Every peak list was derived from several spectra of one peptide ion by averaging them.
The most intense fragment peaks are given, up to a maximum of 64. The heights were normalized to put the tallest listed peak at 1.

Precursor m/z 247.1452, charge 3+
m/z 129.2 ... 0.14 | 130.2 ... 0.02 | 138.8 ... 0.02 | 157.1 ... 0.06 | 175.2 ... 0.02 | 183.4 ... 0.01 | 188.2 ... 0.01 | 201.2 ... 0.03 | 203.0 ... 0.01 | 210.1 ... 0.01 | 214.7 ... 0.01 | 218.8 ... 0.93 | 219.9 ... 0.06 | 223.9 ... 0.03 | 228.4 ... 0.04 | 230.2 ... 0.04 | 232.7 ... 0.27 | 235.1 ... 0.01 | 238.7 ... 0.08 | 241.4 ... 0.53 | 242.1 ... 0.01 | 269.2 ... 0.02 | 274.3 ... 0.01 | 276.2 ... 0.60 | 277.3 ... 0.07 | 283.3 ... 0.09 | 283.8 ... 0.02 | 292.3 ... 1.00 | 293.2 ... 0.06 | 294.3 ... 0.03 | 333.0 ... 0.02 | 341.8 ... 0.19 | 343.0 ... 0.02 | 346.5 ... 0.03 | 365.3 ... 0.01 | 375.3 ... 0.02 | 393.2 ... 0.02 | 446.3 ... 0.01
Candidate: GVHAVTR
Estimated confidence: firm, 99%
Modified residues: none; Elemental formula: C31H54N12O9; Calculated mass: 738.4137 Da; Intensity explained: 62%; Backbone bonds with an ion: 4 of 6
Annotation: 175.2: y1 | 276.2: y2 | 292.3: y5^2 | 341.8: y6^2 | 232.7: b5^2 | 129.2: a2 | 283.3: b6^2 or y5-H2O^2 | 241.4: precursor-H2O^3

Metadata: organism=Escherichia coli. Fragmented using CID. Fragments were measured at unit resolution, so match them within 0.5 m/z.